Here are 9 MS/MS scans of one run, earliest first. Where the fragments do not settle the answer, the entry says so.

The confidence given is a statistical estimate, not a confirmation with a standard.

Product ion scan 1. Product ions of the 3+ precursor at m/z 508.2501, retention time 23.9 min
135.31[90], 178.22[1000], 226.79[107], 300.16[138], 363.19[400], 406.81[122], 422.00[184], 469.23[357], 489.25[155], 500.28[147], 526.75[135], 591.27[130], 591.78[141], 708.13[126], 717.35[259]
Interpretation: VK(gg)EDPDGEHARR
Match probability: 0.90
Other candidates: none
PTMs: a diglycine remnant of ubiquitin on K2
Mass error: +0.0 ppm
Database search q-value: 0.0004
Species: Homo sapiens
Peak identities:
y6++: 363.19
y8++: 469.23
y9++: 526.75
y10++: 591.27
y10++ isotope: 591.78

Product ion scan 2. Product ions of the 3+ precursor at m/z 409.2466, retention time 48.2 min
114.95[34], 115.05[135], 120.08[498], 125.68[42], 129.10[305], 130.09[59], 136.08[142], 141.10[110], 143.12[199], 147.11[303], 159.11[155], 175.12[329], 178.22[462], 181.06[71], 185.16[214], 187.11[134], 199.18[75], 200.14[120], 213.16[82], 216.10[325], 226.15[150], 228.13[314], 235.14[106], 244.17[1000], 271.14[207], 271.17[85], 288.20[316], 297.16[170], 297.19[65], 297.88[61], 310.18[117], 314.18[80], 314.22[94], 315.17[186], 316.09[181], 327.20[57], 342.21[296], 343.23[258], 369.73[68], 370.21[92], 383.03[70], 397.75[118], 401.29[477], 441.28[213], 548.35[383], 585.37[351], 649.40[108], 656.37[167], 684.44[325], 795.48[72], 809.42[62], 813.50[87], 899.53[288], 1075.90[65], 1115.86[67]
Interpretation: GGIVSQVK(gg)VPK
Match probability: 0.99
Other candidates: none
PTMs: a diglycine remnant of ubiquitin on K8
Mass error: -0.9 ppm
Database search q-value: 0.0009
Species: Homo sapiens
Peak identities:
b2: 115.05
y1-H2O: 129.10
y1-NH3: 130.09
y1: 147.11
a3: 200.14
y2-H2O: 226.15
b3: 228.13
y2: 244.17
b4: 327.20
y3: 343.23
internal VK(gg)V: 441.28
y4: 585.37
y5: 684.44
y6-NH3: 795.48
y7: 899.53

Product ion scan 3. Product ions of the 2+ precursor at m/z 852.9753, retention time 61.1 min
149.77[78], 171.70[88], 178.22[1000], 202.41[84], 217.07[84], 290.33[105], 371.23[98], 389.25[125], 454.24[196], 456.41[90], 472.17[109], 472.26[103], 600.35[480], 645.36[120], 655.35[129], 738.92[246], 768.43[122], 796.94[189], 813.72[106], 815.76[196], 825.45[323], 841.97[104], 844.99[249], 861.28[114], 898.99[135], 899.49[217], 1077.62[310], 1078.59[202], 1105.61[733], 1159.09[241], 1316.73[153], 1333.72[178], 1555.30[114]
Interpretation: LDFLRPYTVPNK(gg)K
Match probability: 0.60
Other candidates: LDFLRPYTVPNKK(gg) 0.30
Localization is not certain.
Species: Homo sapiens
Peak identities, taking the likeliest candidate:
y2: 389.25
internal PNK(gg): 454.24
y4: 600.35
b5: 645.36
y11++: 738.92
b9: 1105.61

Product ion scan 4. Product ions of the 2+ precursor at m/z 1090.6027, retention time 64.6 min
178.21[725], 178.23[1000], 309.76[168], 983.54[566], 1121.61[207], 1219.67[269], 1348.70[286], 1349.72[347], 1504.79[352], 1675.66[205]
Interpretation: KYVATLGVEVHPLVFHTNR
Match probability: 0.60
Other candidates: none
Peak identities:
y8: 983.54
y10: 1219.67
y11: 1348.70
y13: 1504.79

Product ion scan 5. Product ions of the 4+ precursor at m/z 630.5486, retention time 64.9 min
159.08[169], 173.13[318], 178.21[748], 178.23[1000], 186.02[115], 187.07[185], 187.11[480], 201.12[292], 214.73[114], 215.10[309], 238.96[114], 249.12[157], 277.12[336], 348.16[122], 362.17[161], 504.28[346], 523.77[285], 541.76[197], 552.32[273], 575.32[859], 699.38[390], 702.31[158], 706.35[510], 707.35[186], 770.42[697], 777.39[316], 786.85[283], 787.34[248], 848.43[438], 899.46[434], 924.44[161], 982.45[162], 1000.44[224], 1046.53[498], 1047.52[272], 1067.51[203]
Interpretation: VTGEADVEFATHEDAVAAMAK(gg)DK
Match probability: 0.85
Other candidates: none
PTMs: a diglycine remnant of ubiquitin on K21
Mass error: +0.3 ppm
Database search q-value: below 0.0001
Species: Homo sapiens
Peak identities:
a2: 173.13
b2: 201.12
internal EFA: 348.16
y3: 504.28
y4: 575.32
y5: 706.35
y6: 777.39
b15++: 786.85
y7: 848.43
y16++: 924.44

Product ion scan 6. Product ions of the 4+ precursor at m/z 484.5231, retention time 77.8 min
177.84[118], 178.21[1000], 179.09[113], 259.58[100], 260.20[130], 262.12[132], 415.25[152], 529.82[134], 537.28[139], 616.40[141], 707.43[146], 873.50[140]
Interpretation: FNNFLK(gg)ALQEKVEIK
Match probability: 0.85
Other candidates: FNNFLKALQEK(gg)VEIK 0.05
Localization is not certain.
PTMs: a diglycine remnant of ubiquitin on K6
Mass error: +0.4 ppm
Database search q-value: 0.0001
Species: Homo sapiens
Peak identities, taking the likeliest candidate:
y2: 260.20
b2: 262.12
y5: 616.40
y7: 873.50

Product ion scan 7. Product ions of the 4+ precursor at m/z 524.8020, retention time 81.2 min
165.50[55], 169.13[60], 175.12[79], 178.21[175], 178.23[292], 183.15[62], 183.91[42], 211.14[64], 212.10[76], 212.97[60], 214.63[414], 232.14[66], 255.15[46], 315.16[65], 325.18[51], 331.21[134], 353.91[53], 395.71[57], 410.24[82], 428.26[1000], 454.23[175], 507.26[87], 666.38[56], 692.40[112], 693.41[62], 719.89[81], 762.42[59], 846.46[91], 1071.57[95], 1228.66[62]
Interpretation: LPLQDVYK(gg)IGGIGTVPVGR
Match probability: 0.90
Other candidates: none
PTMs: a diglycine remnant of ubiquitin on K8
Mass error: -0.0 ppm
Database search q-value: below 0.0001
Peak identities:
y1: 175.12
a2: 183.15
b2: 211.14
y4++: 214.63
y2: 232.14
y3: 331.21
y4: 428.26
internal PLQD: 454.23
b6: 666.38
b8: 1071.57

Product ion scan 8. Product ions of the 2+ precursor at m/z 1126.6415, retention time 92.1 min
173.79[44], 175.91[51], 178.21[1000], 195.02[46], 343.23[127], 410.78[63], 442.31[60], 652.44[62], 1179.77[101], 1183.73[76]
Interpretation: TK(gg)VMQEEIFGPILPIVPVK
Match probability: 0.60
Other candidates: none
Peak identities:
y3: 343.23
y4: 442.31
y6: 652.44
y11: 1179.77

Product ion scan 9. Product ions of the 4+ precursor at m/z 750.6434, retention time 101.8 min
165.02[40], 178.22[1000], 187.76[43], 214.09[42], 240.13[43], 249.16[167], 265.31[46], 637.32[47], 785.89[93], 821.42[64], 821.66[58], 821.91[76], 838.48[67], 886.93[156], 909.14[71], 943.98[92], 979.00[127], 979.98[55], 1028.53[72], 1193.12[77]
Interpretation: LYPAAVDTIVAIMAEGK(gg)QHALC(cam)VGVMK
Match probability: 0.45
Other candidates: LYPAAVDTIVAIMAEGKQHALC(cam)VGVMK(gg) 0.15
Localization is not certain.
Peak identities, taking the likeliest candidate:
internal PAA: 240.13
a2: 249.16
y13++: 785.89
y14++: 821.42
y15++: 886.93
y17++: 979.00
y18++: 1028.53
y21++: 1193.12

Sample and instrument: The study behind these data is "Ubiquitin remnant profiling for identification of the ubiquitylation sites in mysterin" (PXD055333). Sample: Homo sapiens. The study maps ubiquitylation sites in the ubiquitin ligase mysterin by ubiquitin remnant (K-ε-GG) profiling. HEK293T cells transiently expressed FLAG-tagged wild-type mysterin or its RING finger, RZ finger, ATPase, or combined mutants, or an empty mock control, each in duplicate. The sample: strain: HEK293T; material: cells; genotype: mysterin RING finger mutant (H4014N) overexpression; extract: K-ε-GG ubiquitin remnant peptide enrichment. Cleavage enzyme: trypsin. Run on Orbitrap Fusion Lumos, fragmented with HCD.